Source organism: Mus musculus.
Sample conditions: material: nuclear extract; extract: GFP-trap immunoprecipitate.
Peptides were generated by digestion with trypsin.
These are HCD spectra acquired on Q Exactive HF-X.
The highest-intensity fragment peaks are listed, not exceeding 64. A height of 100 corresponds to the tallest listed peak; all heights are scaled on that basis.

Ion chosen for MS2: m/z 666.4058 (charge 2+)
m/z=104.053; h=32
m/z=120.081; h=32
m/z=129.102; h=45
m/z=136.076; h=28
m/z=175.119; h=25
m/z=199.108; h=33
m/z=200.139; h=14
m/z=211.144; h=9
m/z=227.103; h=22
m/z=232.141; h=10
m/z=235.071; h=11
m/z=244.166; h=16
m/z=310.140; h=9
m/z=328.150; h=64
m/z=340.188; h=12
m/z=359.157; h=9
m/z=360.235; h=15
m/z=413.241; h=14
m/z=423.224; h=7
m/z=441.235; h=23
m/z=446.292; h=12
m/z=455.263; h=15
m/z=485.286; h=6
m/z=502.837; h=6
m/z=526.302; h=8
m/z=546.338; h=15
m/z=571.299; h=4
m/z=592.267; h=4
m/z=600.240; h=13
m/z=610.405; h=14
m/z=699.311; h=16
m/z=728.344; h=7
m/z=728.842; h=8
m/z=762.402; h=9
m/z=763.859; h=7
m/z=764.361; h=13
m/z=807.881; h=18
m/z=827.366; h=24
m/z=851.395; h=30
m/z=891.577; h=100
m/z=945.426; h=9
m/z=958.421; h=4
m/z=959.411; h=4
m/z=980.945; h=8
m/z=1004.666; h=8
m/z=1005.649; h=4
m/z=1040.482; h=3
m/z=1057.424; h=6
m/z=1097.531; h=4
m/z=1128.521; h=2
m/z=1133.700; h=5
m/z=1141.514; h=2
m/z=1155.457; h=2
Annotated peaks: 610.405 is y5, 891.577 is y8, 446.292 is y8++, 1004.666 is y9, 502.837 is y9++, 1133.700 is y10, 199.108 is b2, 328.150 is b3, 441.235 is b4, 129.102 is y1-H2O, 310.140 is b3-H2O, 423.224 is b4-H2O, 413.241 is a4, 340.188 is internal PEL
Peptide candidates:
1) TPELPLAPRPLK (prob. 90%)
Mods: none; Mass error: -0.2 ppm; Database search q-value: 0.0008; Source protein: Nuclear receptor corepressor 2 (Ncor2, Q9WU42); Residues: 1406-1417; Order taken from the database: T1-P2, P5-A7, P8-K12